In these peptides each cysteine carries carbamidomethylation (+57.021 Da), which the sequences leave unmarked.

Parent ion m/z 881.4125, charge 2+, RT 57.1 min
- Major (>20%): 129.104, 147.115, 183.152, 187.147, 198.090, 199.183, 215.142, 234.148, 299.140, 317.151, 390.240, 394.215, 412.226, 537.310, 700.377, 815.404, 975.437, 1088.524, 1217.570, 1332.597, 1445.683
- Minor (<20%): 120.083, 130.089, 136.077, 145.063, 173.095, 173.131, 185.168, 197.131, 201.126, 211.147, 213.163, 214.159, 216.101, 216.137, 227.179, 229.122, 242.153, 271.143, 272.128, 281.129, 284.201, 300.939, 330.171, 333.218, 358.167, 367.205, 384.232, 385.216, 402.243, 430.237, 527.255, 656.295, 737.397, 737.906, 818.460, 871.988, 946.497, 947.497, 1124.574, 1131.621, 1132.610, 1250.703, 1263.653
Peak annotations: 147.115 y1 +K; 234.148 y2 +S; 333.218 y3 +V; 390.240 y4 +G; 537.310 y5 +F; 700.377 y6 +Y; 815.404 y7 +D; 975.437 y8 +C; 1088.524 y9 +L; 1217.570 y10 +E; 1332.597 y11 +D; 1445.683 y12 +L; 145.063 b2 +GS; 216.101 b3 +A; 317.151 b4 +T; 430.237 b5 +L; 129.104 y1-H2O; 130.089 y1-NH3; 216.137 y2-H2O; 198.090 b3-H2O; 299.140 b4-H2O; 412.226 b5-H2O; 527.255 b6-H2O; 656.295 b7-H2O; 402.243 a5; 173.095 AT internal; 187.147 TL-CO internal; 197.131 TL-H2O internal; 201.126 LD-CO internal; 215.142 TL internal; 229.122 LD internal; 330.171 TLD internal; 358.167 LDE internal; 120.083 immonium F; 136.077 immonium Y
Peptide call: GSATLDELCDYFGVSK
Chance of being right: 90%
Could also be: none
Modified residues: only the fixed ones
Formula: C76H116N18O28S
Calculated mass: 1760.7927 Da
Precursor mass error: +10.1 ppm
Matched intensity: 72%
Backbone bonds with an ion: 14 of 15
From protein: DeoR/GlpR transcriptional regulator (iolR, A0A1D2KT05)
Precursor neutral mass: 1760.810 Da

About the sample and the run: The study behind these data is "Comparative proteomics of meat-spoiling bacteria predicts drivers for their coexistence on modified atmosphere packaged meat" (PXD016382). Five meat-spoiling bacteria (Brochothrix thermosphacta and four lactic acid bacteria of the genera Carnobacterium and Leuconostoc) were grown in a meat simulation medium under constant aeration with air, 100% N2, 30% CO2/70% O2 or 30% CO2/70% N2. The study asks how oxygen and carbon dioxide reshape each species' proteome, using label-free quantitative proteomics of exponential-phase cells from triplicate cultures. Sample conditions: material: bacterial cells; medium: meat simulation medium; time: exponential growth phase. enzyme=trypsin. Instrument: Q Exactive HF-X; fragmentation: HCD.